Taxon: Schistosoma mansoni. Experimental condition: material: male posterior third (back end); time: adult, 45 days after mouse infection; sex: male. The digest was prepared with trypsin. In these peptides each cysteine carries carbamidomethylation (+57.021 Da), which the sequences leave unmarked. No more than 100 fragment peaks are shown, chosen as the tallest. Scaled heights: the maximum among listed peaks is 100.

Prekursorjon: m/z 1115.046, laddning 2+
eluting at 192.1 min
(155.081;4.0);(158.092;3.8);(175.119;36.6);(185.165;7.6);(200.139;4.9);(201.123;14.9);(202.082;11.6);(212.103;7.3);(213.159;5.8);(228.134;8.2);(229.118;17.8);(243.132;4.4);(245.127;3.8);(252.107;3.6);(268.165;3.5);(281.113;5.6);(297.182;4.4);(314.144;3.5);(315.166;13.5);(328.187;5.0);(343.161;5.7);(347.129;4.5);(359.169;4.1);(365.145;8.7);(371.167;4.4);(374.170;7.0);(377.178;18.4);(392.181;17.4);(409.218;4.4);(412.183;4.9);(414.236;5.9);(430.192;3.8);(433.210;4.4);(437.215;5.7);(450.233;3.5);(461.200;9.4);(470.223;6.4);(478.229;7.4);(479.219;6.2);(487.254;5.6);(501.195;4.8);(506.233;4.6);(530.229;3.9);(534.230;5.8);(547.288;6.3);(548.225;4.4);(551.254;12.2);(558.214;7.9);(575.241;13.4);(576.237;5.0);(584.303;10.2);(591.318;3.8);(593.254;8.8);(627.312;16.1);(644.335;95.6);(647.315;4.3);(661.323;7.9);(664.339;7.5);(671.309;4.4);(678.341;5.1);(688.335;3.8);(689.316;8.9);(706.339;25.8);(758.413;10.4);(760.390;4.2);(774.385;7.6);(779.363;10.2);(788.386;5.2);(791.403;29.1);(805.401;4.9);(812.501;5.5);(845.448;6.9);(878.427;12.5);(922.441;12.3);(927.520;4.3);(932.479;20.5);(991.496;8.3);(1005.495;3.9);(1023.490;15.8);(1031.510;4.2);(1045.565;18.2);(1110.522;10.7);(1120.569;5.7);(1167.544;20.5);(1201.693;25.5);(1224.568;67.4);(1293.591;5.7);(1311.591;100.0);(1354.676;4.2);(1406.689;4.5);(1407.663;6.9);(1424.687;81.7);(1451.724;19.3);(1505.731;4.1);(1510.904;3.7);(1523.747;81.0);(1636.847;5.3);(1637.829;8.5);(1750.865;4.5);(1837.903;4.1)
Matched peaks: 175.119 y(1) +R, 377.178 y(3) +SD, 547.288 y(5) +GI, 644.335 y(6) +P, 791.403 y(7) +F, 922.441 y(8) +M, 1023.490 y(9) +T, 1110.522 y(10) +S, 1167.544 y(11) +G, 1224.568 y(12) +G, 1311.591 y(13) +S, 1424.687 y(14) +L, 1523.747 y(15) +V, 1636.847 y(16) +I, 1750.865 y(17) +N, 1837.903 y(18) +S, 229.118 b(2) +DL, 392.181 b(3) +Y, 593.254 b(5) +SN, 706.339 b(6) +I, 805.401 b(7) +V, 158.092 y(1)-NH3, 359.169 y(3)-H2O, 627.312 y(6)-NH3, 774.385 y(7)-NH3, 1293.591 y(13)-H2O, 1407.663 y(14)-NH3, 1505.731 y(15)-H2O, 374.170 b(3)-H2O, 461.200 b(4)-H2O, 575.241 b(5)-H2O, 688.335 b(6)-H2O, 689.316 b(6)-NH3, 788.386 b(7)-NH3, 201.123 a(2), 678.341 a(6), 155.081 internal PG, 185.165 internal IV-CO, 200.139 internal NI-CO, 202.082 internal SN, 213.159 internal IV, 228.134 internal NI, 245.127 internal FP, 268.165 internal PGI, 315.166 internal SNI, 365.145 internal YSN, 414.236 internal SNIV, 470.223 internal PGISD, 478.229 internal LYSN
Assignment: DLYSNIVLSGGSTMFPGISDR
Posterior probability: 0.99
Competing matches: none found
Modifications: none
Share of listed intensity explained: 71%
Bond coverage: 17 of 20
Precursor neutral mass: 2228.077 Da
Residues whose order the peaks leave open: D1-L2, G17-I18, S19-D20